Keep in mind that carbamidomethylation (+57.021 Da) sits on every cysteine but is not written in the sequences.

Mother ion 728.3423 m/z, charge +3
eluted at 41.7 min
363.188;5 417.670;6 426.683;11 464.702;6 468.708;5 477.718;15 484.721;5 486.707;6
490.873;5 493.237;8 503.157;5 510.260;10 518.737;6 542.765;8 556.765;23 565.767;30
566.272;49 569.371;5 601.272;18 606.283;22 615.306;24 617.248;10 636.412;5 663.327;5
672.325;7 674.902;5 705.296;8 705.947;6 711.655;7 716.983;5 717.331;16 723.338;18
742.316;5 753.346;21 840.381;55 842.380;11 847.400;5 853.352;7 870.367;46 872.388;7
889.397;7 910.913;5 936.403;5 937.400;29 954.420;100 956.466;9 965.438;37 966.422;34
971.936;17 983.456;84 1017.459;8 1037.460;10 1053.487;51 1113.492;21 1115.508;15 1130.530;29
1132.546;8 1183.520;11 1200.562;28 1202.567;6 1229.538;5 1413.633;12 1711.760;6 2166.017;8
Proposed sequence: QINDHDFIFVNSFNEESK, probability 90%
Precursor mass error: +3.8 ppm; Neutral mass: 2182.005 Da; Order not shown by the fragments: Q1-F7, N14-E15, E16-K18
Assigned peaks:
ion	m/z
y3	363.188
b7-H2O^2	426.683
y8-H2O^2	468.708
y8^2	477.718
y9-NH3^2	518.737
b9-H2O^2	556.765
b9^2	565.767
y5	606.283
b10^2	615.306
b11-H2O^2	663.327
b11^2	672.325
b6-H2O	705.296
y6	753.346
y7	840.381
a7	842.380
b7-NH3	853.352
b7	870.367
b15^2	910.913
y8-H2O	936.403
y8-NH3	937.400
y8	954.420
b8-H2O	965.438
b8-NH3	966.422
b8	983.456
y9	1053.487
b9-NH3	1113.492
b9	1130.530
y10-NH3	1183.520
y10	1200.562
b12-NH3	1413.633

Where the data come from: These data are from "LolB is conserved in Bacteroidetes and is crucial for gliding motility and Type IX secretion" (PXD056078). organism=Flavobacterium johnsoniae. Protein cleavage by trypsin. The instrument in this experiment was timsTOF Pro.